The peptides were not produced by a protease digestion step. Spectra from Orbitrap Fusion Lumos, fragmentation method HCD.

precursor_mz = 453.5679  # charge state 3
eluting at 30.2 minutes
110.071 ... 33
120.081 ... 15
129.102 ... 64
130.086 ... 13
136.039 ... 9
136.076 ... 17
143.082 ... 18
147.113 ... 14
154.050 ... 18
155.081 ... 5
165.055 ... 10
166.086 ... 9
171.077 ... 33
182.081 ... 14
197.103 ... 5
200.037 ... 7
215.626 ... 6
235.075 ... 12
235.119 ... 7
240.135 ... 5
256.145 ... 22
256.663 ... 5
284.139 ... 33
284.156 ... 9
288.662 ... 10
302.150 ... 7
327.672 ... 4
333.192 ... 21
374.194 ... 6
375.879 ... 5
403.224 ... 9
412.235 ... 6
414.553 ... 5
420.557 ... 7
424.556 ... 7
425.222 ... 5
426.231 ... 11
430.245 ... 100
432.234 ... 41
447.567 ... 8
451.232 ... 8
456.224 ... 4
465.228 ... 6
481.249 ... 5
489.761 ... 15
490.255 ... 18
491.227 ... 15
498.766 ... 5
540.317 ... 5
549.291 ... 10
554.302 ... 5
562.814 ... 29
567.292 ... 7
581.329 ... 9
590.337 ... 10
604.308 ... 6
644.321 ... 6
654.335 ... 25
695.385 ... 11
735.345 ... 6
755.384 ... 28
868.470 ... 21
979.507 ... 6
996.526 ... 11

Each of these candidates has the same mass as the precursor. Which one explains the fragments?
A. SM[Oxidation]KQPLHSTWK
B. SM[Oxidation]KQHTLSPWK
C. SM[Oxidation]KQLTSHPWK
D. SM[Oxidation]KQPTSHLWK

Option: C; peptide: SM[Oxidation]KQLTSHPWK.

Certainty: 99%
Interpreted peaks:
147.113	y1
333.192	y2
430.245	y3
215.626	y3^2
284.156	y4^2
654.335	y5
327.672	y5^2
755.384	y6
868.470	y7
996.526	y8
498.766	y8^2
562.814	y9^2
424.556	y10^3
235.075	b2
491.227	b4
604.308	b5
465.228	b8^2
129.102	y1-H2O
130.086	y1-NH3
412.235	y3-H2O
549.291	y4-H2O
979.507	y8-NH3
489.761	y8-H2O^2
490.255	y8-NH3^2
554.302	y9-NH3^2
171.077	b2-CH4SO
540.317	b5-CH4SO
456.224	b8-H2O^2
432.234	p-CH4SO^3
447.567	p-H2O^3
235.119	int. HP
256.145	int. PW-CO
284.139	int. PW
110.071	imm H